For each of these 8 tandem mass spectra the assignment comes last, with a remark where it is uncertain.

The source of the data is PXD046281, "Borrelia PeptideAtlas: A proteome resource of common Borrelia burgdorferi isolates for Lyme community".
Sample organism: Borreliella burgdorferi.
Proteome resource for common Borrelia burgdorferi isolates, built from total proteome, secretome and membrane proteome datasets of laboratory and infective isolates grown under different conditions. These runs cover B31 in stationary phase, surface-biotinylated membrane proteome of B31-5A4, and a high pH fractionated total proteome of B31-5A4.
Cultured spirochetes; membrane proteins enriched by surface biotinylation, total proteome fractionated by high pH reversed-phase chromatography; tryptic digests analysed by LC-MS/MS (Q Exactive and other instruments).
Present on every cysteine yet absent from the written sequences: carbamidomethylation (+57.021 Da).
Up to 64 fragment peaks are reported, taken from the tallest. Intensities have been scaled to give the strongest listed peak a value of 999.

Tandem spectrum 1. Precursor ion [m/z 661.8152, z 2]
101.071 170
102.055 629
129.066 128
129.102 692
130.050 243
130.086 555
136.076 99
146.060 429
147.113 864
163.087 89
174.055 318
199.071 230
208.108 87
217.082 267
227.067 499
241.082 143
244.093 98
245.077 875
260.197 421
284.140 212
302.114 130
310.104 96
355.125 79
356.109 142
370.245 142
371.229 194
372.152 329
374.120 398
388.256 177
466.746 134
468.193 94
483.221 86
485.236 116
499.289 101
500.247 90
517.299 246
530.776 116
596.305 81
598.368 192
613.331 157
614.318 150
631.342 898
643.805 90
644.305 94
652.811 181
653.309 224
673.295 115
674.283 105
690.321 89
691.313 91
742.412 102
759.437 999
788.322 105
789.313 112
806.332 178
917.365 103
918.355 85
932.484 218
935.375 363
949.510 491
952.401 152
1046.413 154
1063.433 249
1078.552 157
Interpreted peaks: nothing assigned
Candidate sequences: no reliable match

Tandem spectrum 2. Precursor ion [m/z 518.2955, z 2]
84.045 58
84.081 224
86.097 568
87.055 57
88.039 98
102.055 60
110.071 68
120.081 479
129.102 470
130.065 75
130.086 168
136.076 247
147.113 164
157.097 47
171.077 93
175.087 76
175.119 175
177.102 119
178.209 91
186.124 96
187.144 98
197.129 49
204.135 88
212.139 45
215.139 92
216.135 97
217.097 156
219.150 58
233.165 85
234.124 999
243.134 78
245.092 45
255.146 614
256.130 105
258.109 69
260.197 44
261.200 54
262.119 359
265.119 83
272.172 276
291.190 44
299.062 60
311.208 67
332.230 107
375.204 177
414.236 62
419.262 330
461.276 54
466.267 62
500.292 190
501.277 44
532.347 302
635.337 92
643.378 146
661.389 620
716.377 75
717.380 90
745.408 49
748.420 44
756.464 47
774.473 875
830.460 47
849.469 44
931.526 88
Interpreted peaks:
147.113 → y1 +K
204.135 → y2 +G
332.230 → y3 +K
419.262 → y4 +S
661.389 → y6 +IE
774.473 → y7 +I
129.102 → y1-H2O
130.086 → y1-NH3
186.124 → y2-H2O
643.378 → y6-H2O
756.464 → y7-H2O
197.129 → b2-CH4SO
84.045 → immonium E-H2O
84.081 → immonium K-NH3
86.097 → immonium L/I
102.055 → immonium E
Candidate sequences: {"IM[Oxidation]IIESKGK picked at isotope +1": 0.80, "IM[Oxidation]IEISKGK picked at isotope +1": 0.05}
These differ by one swap of neighbours.

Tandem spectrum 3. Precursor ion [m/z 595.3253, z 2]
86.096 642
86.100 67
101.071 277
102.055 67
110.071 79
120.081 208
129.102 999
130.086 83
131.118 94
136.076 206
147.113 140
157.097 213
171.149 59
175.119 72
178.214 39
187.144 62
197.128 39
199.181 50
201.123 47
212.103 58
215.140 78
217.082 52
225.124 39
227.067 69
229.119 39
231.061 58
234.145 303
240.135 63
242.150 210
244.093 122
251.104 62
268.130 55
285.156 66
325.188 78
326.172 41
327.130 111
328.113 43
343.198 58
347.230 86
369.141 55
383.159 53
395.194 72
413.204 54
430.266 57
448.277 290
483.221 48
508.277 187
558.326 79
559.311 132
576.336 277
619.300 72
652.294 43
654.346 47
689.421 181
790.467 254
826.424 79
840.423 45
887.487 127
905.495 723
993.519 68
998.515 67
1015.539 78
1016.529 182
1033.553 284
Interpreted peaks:
147.113 → y1 +K
234.145 → y2 +S
347.230 → y3 +L
448.277 → y4 +T
576.336 → y5 +Q
689.421 → y6 +L
790.467 → y7 +T
905.495 → y8 +D
1033.553 → y9 +Q
129.102 → y1-H2O
130.086 → y1-NH3
430.266 → y4-H2O
558.326 → y5-H2O
559.311 → y5-NH3
887.487 → y8-H2O
1015.539 → y9-H2O
1016.529 → y9-NH3
508.277 → y9-H2O++
187.144 → int. TL-CO
197.128 → int. TL-H2O
201.123 → int. LS
215.140 → int. TL
217.082 → int. DT
242.150 → int. LQ
244.093 → int. QD
325.188 → int. TLQ-H2O
343.198 → int. TLQ
86.096 → immonium L/I
101.071 → immonium Q
Candidate sequences: {"[Acetyl]-IQDTLQTLSK picked at isotope +1": 0.90}

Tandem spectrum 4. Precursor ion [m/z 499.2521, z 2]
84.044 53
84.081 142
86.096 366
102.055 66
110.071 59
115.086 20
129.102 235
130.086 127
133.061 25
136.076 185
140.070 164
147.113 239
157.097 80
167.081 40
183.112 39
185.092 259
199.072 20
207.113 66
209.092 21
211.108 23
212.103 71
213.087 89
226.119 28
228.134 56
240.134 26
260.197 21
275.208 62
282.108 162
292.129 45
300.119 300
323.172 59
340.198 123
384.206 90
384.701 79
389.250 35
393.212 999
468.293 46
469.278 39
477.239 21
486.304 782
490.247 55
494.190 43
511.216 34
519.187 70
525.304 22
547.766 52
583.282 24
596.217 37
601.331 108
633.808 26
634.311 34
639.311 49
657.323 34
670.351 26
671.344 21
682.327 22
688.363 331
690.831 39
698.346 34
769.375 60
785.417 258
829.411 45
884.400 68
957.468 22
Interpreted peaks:
147.113 → y1 +K
275.208 → y2 +K
389.250 → y3 +N
486.304 → y4 +P
601.331 → y5 +D
688.363 → y6 +S
785.417 → y7 +P
393.212 → y7++
213.087 → b2 +[Glu->pyro-Glu]-ET
129.102 → y1-H2O
130.086 → y1-NH3
468.293 → y4-H2O
469.278 → y4-NH3
670.351 → y6-H2O
384.206 → y7-H2O++
384.701 → y7-NH3++
292.129 → b3-H2O
494.190 → b5-H2O
84.044 → a1
185.092 → a2
490.247 → prec-H2O++
212.103 → int. PN
282.108 → int. PSD-H2O
300.119 → int. PSD
340.198 → int. PNK
511.216 → int. PSDPN
639.311 → int. PSDPNK
84.081 → immonium K-NH3
102.055 → immonium E
671.344 → y6-H2O isotope
Candidate sequences: {"[Glu->pyro-Glu]-ETPSDPNKK": 0.99}

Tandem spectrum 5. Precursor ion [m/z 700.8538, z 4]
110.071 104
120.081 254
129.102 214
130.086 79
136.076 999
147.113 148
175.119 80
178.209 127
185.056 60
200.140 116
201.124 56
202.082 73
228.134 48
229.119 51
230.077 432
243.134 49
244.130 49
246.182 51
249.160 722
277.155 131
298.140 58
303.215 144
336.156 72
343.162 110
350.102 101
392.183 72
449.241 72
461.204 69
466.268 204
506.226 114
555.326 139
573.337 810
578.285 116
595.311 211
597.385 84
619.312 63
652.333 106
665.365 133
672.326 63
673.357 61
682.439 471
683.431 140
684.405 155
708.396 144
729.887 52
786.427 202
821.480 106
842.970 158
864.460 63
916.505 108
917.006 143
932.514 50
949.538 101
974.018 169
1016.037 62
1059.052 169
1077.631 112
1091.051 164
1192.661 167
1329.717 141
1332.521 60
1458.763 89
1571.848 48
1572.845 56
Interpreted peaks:
147.113 → y1 +K
246.182 → y2 +V
466.268 → y4 +YG
595.311 → y5 +E
708.396 → y6 +I
821.480 → y7 +L
949.538 → y8 +Q
1077.631 → y9 +K
1192.661 → y10 +D
1329.717 → y11 +H
665.365 → y11++
1458.763 → y12 +E
729.887 → y12++
1571.848 → y13 +L
786.427 → y13++
842.970 → y14++ +I
916.505 → y15++ +F
974.018 → y16++ +D
1091.051 → y18++ +SM[Oxidation]
277.155 → b2 +YI
392.183 → b3 +D
506.226 → b4 +N
619.312 → b5 +I
129.102 → y1-H2O
130.086 → y1-NH3
449.241 → y4-NH3
578.285 → y5-NH3
932.514 → y8-NH3
1059.052 → y18-CH4SO++
249.160 → a2
200.140 → int. NI-CO
201.124 → int. IS
202.082 → int. DN-CO
228.134 → int. NI
229.119 → int. ID
230.077 → int. DN
243.134 → int. LE
244.130 → int. DK
343.162 → int. IDN
350.102 → int. SM[Oxidation]D
110.071 → immonium H
120.081 → immonium F
136.076 → immonium Y
917.006 → y15++ isotope
1572.845 → y13 isotope
Candidate sequences: {"YIDNISM[Oxidation]DFILEHDKQLIEYGVK picked at isotope +1": 0.99}

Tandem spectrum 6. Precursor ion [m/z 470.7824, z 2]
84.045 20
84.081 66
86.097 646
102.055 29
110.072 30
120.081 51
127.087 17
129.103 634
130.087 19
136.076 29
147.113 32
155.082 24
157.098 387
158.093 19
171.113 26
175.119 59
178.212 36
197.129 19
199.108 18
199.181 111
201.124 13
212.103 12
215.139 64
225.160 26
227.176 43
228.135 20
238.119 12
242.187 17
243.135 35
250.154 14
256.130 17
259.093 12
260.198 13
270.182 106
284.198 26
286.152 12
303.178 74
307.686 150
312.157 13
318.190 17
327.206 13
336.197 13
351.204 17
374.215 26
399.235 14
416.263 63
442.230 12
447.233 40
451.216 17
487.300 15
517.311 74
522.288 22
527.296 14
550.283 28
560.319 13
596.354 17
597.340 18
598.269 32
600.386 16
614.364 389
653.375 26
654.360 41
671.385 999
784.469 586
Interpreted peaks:
175.119 → y1 +R
303.178 → y3 +GA
416.263 → y4 +L
517.311 → y5 +T
614.364 → y6 +P
307.686 → y6++
671.385 → y7 +G
336.197 → y7++
784.469 → y8 +I
158.093 → y1-NH3
286.152 → y3-NH3
399.235 → y4-NH3
250.154 → y5-H2O++
596.354 → y6-H2O
597.340 → y6-NH3
653.375 → y7-H2O
654.360 → y7-NH3
127.087 → int. GP-CO
155.082 → int. GP
171.113 → int. IG
197.129 → int. TL-H2O
199.108 → int. PT
215.139 → int. TL
238.119 → int. GPT-H2O
256.130 → int. GPT
86.097 → immonium L/I
Candidate sequences: {"[Acetyl]-IIGPTLGAR picked at isotope +1": 0.90}

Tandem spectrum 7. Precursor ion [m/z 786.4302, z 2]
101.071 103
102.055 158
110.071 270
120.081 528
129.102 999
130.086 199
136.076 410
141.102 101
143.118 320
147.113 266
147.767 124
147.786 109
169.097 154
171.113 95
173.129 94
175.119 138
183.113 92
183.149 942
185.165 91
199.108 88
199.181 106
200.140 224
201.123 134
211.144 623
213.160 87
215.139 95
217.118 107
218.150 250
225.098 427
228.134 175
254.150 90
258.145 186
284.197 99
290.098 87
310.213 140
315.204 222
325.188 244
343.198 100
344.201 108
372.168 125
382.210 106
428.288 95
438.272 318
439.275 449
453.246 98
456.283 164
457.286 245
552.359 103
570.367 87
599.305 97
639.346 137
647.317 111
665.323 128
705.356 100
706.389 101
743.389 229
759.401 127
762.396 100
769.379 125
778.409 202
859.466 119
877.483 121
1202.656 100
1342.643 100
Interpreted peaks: nothing assigned
Candidate sequences: no reliable match

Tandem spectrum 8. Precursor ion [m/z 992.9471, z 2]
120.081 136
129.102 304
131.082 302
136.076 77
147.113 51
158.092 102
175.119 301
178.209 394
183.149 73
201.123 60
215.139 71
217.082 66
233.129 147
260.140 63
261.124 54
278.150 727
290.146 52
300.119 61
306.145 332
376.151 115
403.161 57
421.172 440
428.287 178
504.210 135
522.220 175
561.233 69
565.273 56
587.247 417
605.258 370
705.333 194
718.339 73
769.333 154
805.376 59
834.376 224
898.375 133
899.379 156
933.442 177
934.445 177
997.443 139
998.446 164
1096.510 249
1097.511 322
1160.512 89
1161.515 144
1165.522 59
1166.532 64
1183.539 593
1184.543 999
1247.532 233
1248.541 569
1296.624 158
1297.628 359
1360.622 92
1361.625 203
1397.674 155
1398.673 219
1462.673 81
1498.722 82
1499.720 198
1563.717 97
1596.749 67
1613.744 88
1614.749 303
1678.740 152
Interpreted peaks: nothing assigned
Candidate sequences: no confident match